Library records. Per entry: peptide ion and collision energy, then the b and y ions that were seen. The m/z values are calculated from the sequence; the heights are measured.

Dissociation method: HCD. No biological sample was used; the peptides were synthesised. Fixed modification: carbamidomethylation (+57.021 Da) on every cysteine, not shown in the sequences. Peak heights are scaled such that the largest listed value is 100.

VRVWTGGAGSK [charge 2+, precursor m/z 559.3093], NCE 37
'147.11' '100' y(1)
'234.14' '67' y(2)
'256.18' '24' b(2)
'291.17' '57' y(3)
'321.69' '2' b(5)^2
'350.20' '2' b(6)^2
'355.25' '11' b(3)
'362.20' '17' y(4)
'378.71' '9' b(7)^2
'414.23' '5' b(8)^2
'419.22' '14' y(5)
'442.74' '4' b(9)^2
'476.25' '28' y(6)
'509.78' '4' y(10)^2
'541.32' '17' b(4)
'577.29' '30' y(7)
'642.37' '13' b(5)
'699.39' '18' b(6)
'756.42' '76' b(7)
'763.37' '18' y(8)
'827.45' '37' b(8)
'862.44' '29' y(9)
'884.47' '96' b(9)
'971.51' '41' b(10)

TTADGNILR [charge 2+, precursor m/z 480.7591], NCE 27
'203.10' '27' b(2)
'274.14' '1' b(3)
'288.20' '4' y(2)
'379.71' '1' y(7)^2
'389.17' '2' b(4)
'401.29' '3' y(3)
'430.24' '4' y(8)^2
'515.33' '2' y(4)
'572.35' '23' y(5)
'687.38' '36' y(6)
'758.42' '100' y(7)
'859.46' '8' y(8)

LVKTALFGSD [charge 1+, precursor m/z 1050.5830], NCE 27
'213.16' '3' b(2)
'278.10' '2' y(3)
'341.25' '10' b(3)
'425.17' '20' y(4)
'442.30' '25' b(4)
'513.34' '53' b(5)
'538.25' '11' y(5)
'609.29' '9' y(6)
'626.42' '96' b(6)
'710.34' '17' y(7)
'773.49' '100' b(7)
'830.51' '28' b(8)
'838.43' '53' y(8)
'917.55' '31' b(9)
'937.50' '5' y(9)

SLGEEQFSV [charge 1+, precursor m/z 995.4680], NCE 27
'118.09' '1' y(1)
'201.12' '8' b(2)
'205.12' '9' y(2)
'258.14' '6' b(3)
'352.19' '8' y(3)
'387.19' '19' b(4)
'480.25' '31' y(4)
'516.23' '35' b(5)
'644.29' '73' b(6)
'738.33' '6' y(6)
'791.36' '100' b(7)
'795.35' '16' y(7)
'878.39' '35' b(8)
'908.44' '2' y(8)

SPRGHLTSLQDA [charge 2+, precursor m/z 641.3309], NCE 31
'205.08' '14' y(2)
'324.68' '12' b(6)^2
'333.14' '34' y(3)
'341.19' '8' b(3)
'375.21' '46' b(7)^2
'398.21' '5' b(4)
'418.72' '97' b(8)^2
'446.22' '5' y(4)
'475.26' '52' b(9)^2
'533.26' '5' y(5)
'535.27' '45' b(5)
'539.29' '84' b(10)^2
'596.81' '93' b(11)^2
'634.30' '6' y(6)
'648.36' '72' b(6)
'749.41' '49' b(7)
'836.44' '43' b(8)
'949.52' '100' b(9)
'1077.58' '17' b(10)
'1097.57' '4' y(10)

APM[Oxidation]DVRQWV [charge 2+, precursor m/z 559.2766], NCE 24
'118.09' '4' y(1)
'169.10' '8' b(2)
'304.17' '5' y(2)
'407.70' '6' b(7)^2
'431.16' '3' b(4)
'432.22' '2' y(3)
'475.23' '13' y(7)^2
'500.74' '33' b(8)^2
'523.76' '100' y(8)^2
'530.23' '6' b(5)
'588.33' '8' y(4)
'686.33' '3' b(6)
'687.39' '7' y(5)
'802.42' '14' y(6)
'814.39' '11' b(7)
'949.46' '21' y(7)
'1000.47' '4' b(8)

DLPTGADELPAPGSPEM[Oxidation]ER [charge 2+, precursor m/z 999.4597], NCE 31
'175.12' '4' y(1)
'229.12' '2' b(2)
'304.16' '1' y(2)
'451.20' '2' y(3)
'484.24' '1' b(5)
'543.75' '2' y(10)^2
'555.28' '5' b(6)
'600.29' '1' y(11)^2
'677.29' '11' y(5)
'764.32' '3' y(6)
'799.35' '15' b(8)
'821.35' '2' y(7)
'885.40' '6' y(17)^2
'912.43' '11' b(9)
'918.40' '34' y(8)
'989.44' '6' y(9)
'1080.52' '2' b(11)
'1086.49' '100' y(10)
'1199.57' '9' y(11)
'1328.62' '4' y(12)
'1443.64' '6' y(13)
'1514.68' '2' y(14)
'1571.70' '2' y(15)
'1672.75' '1' y(16)

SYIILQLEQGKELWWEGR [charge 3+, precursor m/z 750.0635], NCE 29
'175.12' '5' y(1)
'232.14' '18' y(2)
'251.10' '99' b(2)
'361.18' '14' y(3)
'364.19' '69' b(3)
'367.17' '3' y(5)^2
'477.27' '22' b(4)
'547.26' '36' y(4)
'580.80' '6' y(9)^2
'590.35' '7' b(5)
'644.83' '4' y(10)^2
'709.35' '15' y(11)^2
'718.41' '2' b(6)
'733.34' '39' y(5)
'765.89' '35' y(12)^2
'829.92' '40' y(13)^2
'831.50' '2' b(7)
'846.43' '16' y(6)
'886.46' '100' y(14)^2
'943.00' '84' y(15)^2
'944.50' '4' b(15)^2
'975.47' '20' y(7)
'999.54' '52' y(16)^2
'1103.56' '4' y(8)
'1160.58' '18' y(9)
'1288.64' '10' y(10)
'1402.76' '4' b(12)
'1417.69' '8' y(11)
'1515.84' '1' b(13)
'1530.77' '6' y(12)
'1658.83' '3' y(13)

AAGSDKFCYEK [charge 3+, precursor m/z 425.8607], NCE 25
'143.08' '17' b(2)
'147.11' '6' y(1)
'200.10' '1' b(3)
'276.16' '2' y(2)
'373.66' '1' y(5)^2
'437.71' '5' y(6)^2
'439.22' '2' y(3)
'495.22' '7' y(7)^2
'538.74' '9' y(8)^2
'567.25' '100' y(9)^2
'599.25' '4' y(4)
'602.77' '42' y(10)^2
'746.32' '10' y(5)
'874.41' '3' y(6)
'989.44' '2' y(7)
'1076.47' '1' y(8)